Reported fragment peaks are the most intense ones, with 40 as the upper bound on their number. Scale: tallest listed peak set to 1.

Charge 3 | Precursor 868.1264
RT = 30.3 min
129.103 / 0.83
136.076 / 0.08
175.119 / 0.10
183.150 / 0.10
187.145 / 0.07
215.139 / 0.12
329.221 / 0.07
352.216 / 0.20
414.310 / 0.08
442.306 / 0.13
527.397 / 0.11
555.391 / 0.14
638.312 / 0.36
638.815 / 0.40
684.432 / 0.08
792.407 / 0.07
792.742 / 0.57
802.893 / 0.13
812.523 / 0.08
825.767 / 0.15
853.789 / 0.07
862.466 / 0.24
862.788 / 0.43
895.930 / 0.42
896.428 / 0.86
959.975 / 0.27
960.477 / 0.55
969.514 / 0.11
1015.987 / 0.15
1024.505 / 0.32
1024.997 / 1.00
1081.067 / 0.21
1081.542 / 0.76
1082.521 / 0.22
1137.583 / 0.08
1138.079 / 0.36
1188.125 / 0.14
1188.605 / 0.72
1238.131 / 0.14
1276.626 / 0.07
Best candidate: KVTLIEKGELTDYMYDRLTASR
P(correct): 90%
PTMs: none
Calculated monoisotopic mass: 2601.3472 Da
Error: +3.9 ppm
Share of listed intensity explained: 43%
Neutral mass: 2601.357 Da
Order taken from the database: K1-V2, G8-E9, L10-D12, Y13-D16, R17-S21
Fragment annotation: y1 175.119, y6^2+ 352.216, y10^2+ 638.312, y13^2+ 802.893, y15^2+ 895.930, y16^2+ 959.975, y17^2+ 1024.505, y19^2+ 1137.583, y20^3+ 792.407, b3 329.221, b4 442.306, b5 555.391, b6 684.432, b7 812.523, y17-NH3^2+ 1015.987, a4 414.310, a5 527.397, imm. Y 136.076, y10^2+ isotope 638.815, y15^2+ isotope 896.428, y16^2+ isotope 960.477

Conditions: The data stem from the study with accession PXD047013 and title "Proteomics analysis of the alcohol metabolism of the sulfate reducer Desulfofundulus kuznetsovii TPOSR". Material from Desulfofundulus sp. TPOSR was analysed. Proteolysis was carried out with trypsin. Run on Orbitrap Exploris 480, fragmented with HCD.